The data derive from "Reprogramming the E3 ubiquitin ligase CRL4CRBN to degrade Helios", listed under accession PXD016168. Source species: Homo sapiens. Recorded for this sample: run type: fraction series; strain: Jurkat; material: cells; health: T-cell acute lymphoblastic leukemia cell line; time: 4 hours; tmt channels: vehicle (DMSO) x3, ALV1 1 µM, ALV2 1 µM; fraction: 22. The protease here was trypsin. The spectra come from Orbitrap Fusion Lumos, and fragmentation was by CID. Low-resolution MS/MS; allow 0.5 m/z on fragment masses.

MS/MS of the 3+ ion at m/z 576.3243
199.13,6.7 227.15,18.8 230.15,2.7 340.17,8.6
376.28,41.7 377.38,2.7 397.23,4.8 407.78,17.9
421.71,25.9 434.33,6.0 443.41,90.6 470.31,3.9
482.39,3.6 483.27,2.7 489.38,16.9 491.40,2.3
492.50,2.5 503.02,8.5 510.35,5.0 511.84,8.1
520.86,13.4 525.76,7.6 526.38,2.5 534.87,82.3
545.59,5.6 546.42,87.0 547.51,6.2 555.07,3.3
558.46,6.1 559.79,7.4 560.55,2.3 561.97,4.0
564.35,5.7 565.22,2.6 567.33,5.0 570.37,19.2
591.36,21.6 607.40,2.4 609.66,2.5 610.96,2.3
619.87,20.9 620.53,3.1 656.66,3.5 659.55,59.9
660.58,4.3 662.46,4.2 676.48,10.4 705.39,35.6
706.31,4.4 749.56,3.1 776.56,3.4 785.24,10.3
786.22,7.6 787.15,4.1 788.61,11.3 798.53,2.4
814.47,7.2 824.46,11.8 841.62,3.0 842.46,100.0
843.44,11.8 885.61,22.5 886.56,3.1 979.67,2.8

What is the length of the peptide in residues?
Length: 11 residues.

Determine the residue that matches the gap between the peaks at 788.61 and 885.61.
Between the peaks lies a gap of 97.00, matching proline (P), for which the residue mass is 97.05.

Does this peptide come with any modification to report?
Yes, modified as follows: a TMT 6/10/11-plex tag on the N-terminus, carbamidomethylation on C2 and a TMT 6/10/11-plex tag on K11.

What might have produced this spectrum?
[TMT6plex]-LC[Carbamidomethyl]SDHPEIGIK[TMT6plex]
How sure: very high, 99%

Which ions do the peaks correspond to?
- b_5, 842.46
- y_6^2+, 443.41
- y_3, 546.42
- b_7^2+, 534.87
- y_4, 659.55
- y_1, 376.28
- b_4, 705.39
- b_5^2+, 421.71
- y_6, 885.61
- b_8^2+, 591.36
- b_9^2+, 619.87
- precursor-18^3+, 570.37
- y_2, 489.38
- b_5-18, 824.46
- b_5 13C, 843.44
- y_5, 788.61
- b_10^2+, 676.48
- y_7-18^2+, 503.02
- y_7^2+, 511.84
- y_3 13C, 547.51
- b_4 13C, 706.31
- y_4 13C, 660.58
- b_6^2+, 470.31
- y_6 13C, 886.56
- y_1 13C, 377.38